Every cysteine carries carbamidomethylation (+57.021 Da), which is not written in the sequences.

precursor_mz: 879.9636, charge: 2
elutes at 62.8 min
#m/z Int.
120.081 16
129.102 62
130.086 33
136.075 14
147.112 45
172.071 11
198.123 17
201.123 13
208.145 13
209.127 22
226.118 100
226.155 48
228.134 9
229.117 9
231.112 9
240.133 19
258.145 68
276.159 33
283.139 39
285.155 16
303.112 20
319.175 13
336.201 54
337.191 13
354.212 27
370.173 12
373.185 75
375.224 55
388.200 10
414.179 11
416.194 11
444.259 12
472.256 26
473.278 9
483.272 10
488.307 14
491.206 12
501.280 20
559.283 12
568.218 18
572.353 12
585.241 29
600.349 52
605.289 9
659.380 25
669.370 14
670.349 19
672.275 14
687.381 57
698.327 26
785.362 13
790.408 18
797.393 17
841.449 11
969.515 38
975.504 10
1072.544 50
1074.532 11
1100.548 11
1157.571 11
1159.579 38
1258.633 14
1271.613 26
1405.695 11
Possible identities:
- KPQFVSPGQMGNIVEK | very strong
PTMs: none
Molecular formula: C78H127N21O23S
Error: -0.5 ppm
Bonds covered: 14 of 15
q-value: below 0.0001
Species: Proteus mirabilis
Measured neutral mass: 1757.913 Da
Identified fragments:
y1 147.112
y2 276.159
y3 375.224
y4 488.307
y6 659.380
y7 790.408
y9 975.504
y10 1072.544
y11 1159.579
y12 1258.633
y13 1405.695
b2 226.155
b3 354.212
b4 501.280
b5 600.349
b6 687.381
b8 841.449
b9 969.515
b10 1100.548
b11 1157.571
b12 1271.613
y1-H2O 129.102
y1-NH3 130.086
y2-H2O 258.145
b2-H2O 208.145
b2-NH3 209.127
b3-H2O 336.201
b3-NH3 337.191
b4-H2O 483.272
b6-H2O 669.370
b6-NH3 670.349
a5 572.353
internal GN 172.071
internal PQ-CO 198.123
internal VE-CO 201.123
internal PQ 226.118
internal NI 228.134
internal VE 229.117
internal PGQ 283.139
internal GNI 285.155
internal MGN 303.112
internal SPGQ 370.173
internal PQF 373.185
internal PGQM 414.179
internal MGNI 416.194
internal PQFV 472.256
internal PQFVS 559.283
internal PGQMGN 585.241
immonium F 120.081

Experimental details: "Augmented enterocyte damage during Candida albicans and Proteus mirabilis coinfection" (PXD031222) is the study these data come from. The study covers Candida albicans and Proteus mirabilis HI4320. The proteins had been digested by trypsin. The experiment used Q Exactive HF as its mass spectrometer.